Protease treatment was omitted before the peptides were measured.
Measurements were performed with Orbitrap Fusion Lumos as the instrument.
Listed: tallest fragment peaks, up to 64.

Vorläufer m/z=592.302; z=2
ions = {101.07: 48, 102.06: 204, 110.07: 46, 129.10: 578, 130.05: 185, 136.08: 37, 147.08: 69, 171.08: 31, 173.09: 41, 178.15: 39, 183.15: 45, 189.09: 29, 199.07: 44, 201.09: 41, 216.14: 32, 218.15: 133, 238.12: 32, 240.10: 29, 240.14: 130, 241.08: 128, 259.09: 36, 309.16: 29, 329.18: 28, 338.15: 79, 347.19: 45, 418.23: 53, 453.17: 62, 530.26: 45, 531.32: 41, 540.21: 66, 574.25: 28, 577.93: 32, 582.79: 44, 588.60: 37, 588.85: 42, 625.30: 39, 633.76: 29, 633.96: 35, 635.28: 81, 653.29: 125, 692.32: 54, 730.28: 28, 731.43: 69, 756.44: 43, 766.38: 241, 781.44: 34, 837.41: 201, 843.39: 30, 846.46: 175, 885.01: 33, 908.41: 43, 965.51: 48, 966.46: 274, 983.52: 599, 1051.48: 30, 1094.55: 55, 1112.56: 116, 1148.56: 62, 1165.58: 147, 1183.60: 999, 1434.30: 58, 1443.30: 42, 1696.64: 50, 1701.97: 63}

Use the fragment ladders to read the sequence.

Taking the precursor at m/z 592.302 with its charge of 2+, we get a neutral mass of 1182.589 Da.

The y series is read from the C-terminus and starts from water plus a proton (19.018):
y2 218.15: +199.13 = tentatively A + K, order unknown
y3 347.19: +129.04 = E
y4 418.23: +71.04 = A
y5 531.32: +113.09 = L/I
y7 731.43: +200.11 = tentatively L/I + S, or T + V, order unknown
y8 846.46: +115.03 = D
y9 983.52: +137.06 = H
y10 1112.56: +129.04 = E
Spacing between the final y ion and MH+: 71.04 = A

Beginning at a proton (1.007), read the b ions from the N-terminus:
b2 201.09: +200.08 = tentatively A + E, order unknown
b3 338.15: +137.06 = H
b4 453.17: +115.02 = D
b5 540.21: +87.04 = S
b6 653.29: +113.08 = L/I
b7 766.38: +113.09 = L/I
b8 837.41: +71.03 = A
b9 966.46: +129.05 = E
b10 1094.55: +128.09 = K
Between the last b ion and the whole peptide (MH+ - H2O): 71.04 = A

The peptide comes out as AEHDSILAEKA, calculated mass 1182.588 Da. The ladders do not distinguish L from I.

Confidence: almost certain, 99%
Peak identities: {"102.06": "imm. E", "110.07": "imm. H", "173.09": "a2", "201.09": "b2", "218.15": "y2", "329.18": "y3-H2O", "338.15": "b3", "347.19": "y3", "418.23": "y4", "453.17": "b4", "531.32": "y5", "540.21": "b5", "625.30": "a6", "635.28": "b6-H2O", "653.29": "b6", "731.43": "y7", "766.38": "b7", "837.41": "b8", "846.46": "y8", "965.51": "y9-H2O", "966.46": "b9", "983.52": "y9", "1094.55": "b10", "1112.56": "y10", "1183.60": "precursor"}